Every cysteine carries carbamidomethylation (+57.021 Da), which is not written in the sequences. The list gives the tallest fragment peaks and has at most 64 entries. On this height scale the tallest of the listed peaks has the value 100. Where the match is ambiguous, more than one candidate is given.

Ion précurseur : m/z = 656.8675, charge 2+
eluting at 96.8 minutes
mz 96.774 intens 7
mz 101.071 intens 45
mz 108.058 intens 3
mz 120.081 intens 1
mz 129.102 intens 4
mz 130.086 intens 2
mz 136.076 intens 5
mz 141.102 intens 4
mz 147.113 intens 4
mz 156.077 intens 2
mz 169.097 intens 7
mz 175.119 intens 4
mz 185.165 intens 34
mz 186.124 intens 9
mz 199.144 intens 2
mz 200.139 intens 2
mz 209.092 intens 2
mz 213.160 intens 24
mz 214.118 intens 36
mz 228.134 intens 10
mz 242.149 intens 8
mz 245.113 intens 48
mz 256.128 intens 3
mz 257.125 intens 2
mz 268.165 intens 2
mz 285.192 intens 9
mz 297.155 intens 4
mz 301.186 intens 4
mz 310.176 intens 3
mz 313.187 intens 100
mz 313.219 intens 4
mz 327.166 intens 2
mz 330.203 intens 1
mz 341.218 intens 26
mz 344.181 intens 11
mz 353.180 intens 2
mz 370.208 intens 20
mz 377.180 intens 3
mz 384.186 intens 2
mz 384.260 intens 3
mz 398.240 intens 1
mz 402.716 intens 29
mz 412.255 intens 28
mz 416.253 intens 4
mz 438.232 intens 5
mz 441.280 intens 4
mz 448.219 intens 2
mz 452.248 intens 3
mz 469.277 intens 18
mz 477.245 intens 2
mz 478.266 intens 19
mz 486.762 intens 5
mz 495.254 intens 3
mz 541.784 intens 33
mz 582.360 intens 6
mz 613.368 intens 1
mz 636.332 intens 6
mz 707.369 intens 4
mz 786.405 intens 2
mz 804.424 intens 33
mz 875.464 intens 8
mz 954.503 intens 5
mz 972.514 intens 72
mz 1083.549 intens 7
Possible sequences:
  LVQPAPAGTPAYK (0.99)
Modified residues: none | Formula: C61H97N15O17 | Intensity explained: 54% | Bond coverage: 9 of 12 | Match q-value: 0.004 | Peptide ends: one end was not made by the enzyme
Peak labels: {"147.113": "y1", "310.176": "y2", "478.266": "y4", "636.332": "y6", "707.369": "y7", "804.424": "y8", "402.716": "y8(2+)", "875.464": "y9", "438.232": "y9(2+)", "972.514": "y10", "486.762": "y10(2+)", "213.160": "b2", "341.218": "b3", "129.102": "y1-H2O", "130.086": "y1-NH3", "954.503": "y10-H2O", "1083.549": "y11-NH3", "541.784": "y11-H2O(2+)", "185.165": "a2", "313.219": "a3", "141.102": "internal PA-CO", "169.097": "internal PA", "200.139": "internal VQ-CO", "228.134": "internal VQ", "256.128": "internal GTP", "297.155": "internal QPA", "327.166": "internal PAGT", "495.254": "internal PAPAGT", "101.071": "immonium Q", "136.076": "immonium Y"}

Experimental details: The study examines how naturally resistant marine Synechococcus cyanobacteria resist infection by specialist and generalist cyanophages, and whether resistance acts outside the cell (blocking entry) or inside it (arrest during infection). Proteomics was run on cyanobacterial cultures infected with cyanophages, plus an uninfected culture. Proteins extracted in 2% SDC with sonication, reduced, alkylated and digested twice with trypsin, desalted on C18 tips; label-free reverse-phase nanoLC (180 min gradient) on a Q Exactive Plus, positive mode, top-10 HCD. Digestion protease: trypsin. MS2 fragmentation method: HCD.